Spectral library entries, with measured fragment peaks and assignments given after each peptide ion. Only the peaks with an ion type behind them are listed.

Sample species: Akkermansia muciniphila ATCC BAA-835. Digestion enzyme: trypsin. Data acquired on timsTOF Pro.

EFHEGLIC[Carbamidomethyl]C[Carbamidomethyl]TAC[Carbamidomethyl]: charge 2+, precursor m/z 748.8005
250.086 509 y2+
351.131 130 y3+
396.168 127 b3-H2O+
414.176 220 b3+
511.162 325 y4+
650.774 163 b11-H2O++
659.779 153 b11++
671.192 908 y5+
713.325 552 b6+
808.393 120 b7-H2O+
826.405 999 b7+
968.424 140 b8-H2O+
Confidence in the match: near certain

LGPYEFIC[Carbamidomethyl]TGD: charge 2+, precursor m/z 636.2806
292.114 279 y3+
434.130 129 y4-H2O+
452.145 871 y4+
560.262 182 b5+
565.227 362 y5+
689.326 158 b6-H2O+
707.339 999 b6+
712.296 360 y6+
820.419 291 b7+
841.330 137 y7+
980.451 155 b8+
Confidence in the match: near certain

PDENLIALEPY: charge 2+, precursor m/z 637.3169
279.134 999 y2+
342.125 50 b3+
390.165 35 y3-H2O+
408.182 37 y3+
412.252 30 int NLIA
456.170 144 b4+
552.232 143 b5-NH3+
569.253 425 b5+
592.295 57 y5+
654.344 99 a6+
665.310 121 b6-NH3+
682.336 324 b6+
735.367 52 b7-H2O+
753.374 213 b7+
838.464 30 a8+
866.466 110 b8+
978.485 30 b9-NH3+
995.503 331 b9+
Confidence in the match: near certain

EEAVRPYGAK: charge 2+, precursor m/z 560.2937
231.099 17 a2+
330.131 19 b3+
535.287 26 y5+
567.286 17 b5-H2O+
585.296 14 b5+
674.360 12 y6-NH3+
691.389 22 y6+
790.452 24 y7+
861.490 54 y8+
884.420 15 b8-H2O+
945.475 18 a9+
955.456 17 b9-H2O+
973.466 29 b9+
990.532 32 y9+
1119.577 999 parent+
Confidence in the match: near certain